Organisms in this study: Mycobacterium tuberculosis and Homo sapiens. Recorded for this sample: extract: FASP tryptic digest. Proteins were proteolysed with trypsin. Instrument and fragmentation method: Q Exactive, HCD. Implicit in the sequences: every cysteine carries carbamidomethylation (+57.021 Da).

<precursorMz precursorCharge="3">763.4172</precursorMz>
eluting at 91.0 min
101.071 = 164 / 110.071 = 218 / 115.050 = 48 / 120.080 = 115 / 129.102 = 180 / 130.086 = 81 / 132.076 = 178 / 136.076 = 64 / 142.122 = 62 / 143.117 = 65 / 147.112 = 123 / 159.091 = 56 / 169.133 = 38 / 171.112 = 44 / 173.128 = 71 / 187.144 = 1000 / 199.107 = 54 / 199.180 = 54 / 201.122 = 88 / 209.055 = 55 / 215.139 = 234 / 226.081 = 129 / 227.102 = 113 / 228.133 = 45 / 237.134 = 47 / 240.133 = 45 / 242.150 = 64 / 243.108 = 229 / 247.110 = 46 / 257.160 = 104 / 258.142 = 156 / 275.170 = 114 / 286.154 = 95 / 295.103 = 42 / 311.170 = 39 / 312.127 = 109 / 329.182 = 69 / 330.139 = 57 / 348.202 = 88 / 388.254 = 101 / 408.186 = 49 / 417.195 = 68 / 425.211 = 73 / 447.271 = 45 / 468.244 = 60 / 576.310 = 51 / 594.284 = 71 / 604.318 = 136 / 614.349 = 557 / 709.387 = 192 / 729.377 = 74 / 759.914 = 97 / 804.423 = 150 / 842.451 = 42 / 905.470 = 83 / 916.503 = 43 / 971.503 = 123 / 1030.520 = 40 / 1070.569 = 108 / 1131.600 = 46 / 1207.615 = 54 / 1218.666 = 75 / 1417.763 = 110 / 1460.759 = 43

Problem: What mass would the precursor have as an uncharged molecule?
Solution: 2287.230 Da, which is the difference m/z − 1.00728 multiplied by 3.

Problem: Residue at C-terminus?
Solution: K, that is, lysine.

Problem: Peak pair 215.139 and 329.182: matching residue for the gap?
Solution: The gap comes to 114.043. The residue that fits is asparagine (N), residue mass 114.043.

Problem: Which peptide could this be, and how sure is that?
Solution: TINQSLLTPLHVEIDPEIQK
P(correct): 99%

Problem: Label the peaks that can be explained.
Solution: imm. Q 101.071, imm. H 110.071, y1-H2O 129.102, y1-NH3 130.086, y1 147.112, internal-TP-CO 171.112, internal-SL-CO 173.128, a2 187.144, internal-TP 199.107, internal-SL 201.122, b2 215.139, internal-PE 227.102, internal-IN 228.133, internal-HV 237.134, internal-IQ 242.150, internal-NQ 243.108, y2-H2O 257.160, y2-NH3 258.142, y2 275.170, b3-H2O 311.170, internal-NQS-H2O 312.127, b3 329.182, internal-NQS 330.139, internal-PLH 348.202, y3 388.254, internal-PLHV 447.271, internal-PEIQ 468.244, internal-PLHVE 576.310, y10²⁺ 604.318, y5 614.349, y12²⁺ 709.387, y6 729.377, y13²⁺ 759.914, y7 842.451, y16²⁺ 916.503, y8 971.503, y9 1070.569, y12 1417.763

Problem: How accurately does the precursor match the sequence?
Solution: Computed m/z 763.4214, giving -5.5 ppm error.

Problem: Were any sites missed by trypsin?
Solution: None present.